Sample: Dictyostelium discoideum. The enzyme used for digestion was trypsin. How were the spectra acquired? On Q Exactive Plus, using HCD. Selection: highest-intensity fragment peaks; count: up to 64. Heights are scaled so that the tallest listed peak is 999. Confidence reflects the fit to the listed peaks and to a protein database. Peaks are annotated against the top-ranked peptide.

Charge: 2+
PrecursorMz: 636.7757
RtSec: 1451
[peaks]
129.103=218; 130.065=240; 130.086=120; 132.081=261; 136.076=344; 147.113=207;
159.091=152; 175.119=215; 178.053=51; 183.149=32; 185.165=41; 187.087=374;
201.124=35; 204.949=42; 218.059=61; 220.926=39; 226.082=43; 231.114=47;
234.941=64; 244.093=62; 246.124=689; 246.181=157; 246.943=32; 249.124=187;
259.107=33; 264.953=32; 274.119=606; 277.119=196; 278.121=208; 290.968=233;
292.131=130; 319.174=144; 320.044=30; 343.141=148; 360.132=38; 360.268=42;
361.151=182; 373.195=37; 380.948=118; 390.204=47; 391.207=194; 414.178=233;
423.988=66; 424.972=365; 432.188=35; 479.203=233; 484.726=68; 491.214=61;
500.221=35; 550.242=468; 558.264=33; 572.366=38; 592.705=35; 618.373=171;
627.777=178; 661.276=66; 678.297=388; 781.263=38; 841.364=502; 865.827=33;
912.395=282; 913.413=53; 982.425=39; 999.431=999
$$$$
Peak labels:
y1: 175.119
y3: 319.174
y4: 479.203
y5: 550.242
y6: 678.297
y7: 841.364
y8: 912.395
y9: 999.431
y9++: 500.221
b2: 274.119
b3: 361.151
b4: 432.188
y6-NH3: 661.276
y9-H2O++: 491.214
b3-H2O: 343.141
b4-H2O: 414.178
a2: 246.124
precursor-H2O++: 627.777
internal YQ: 292.131
internal QAC[+57.0215]: 360.132
imm(Y): 136.076
imm(W): 159.091
Candidate sequences:
- SWSAYQAC[+57.0215]SGR (99%)
Modified residues: carbamidomethylation on C8
Chemical formula: C53H77N17O18S
Precursor mass error: +1.2 ppm
Matched intensity: 58%
From protein: Probable cytochrome b-c1 complex subunit 6 (uqcrh, Q1ZXP3)
Residues: 23-33
Protein's organism: Dictyostelium discoideum
Measured neutral mass: 1271.537 Da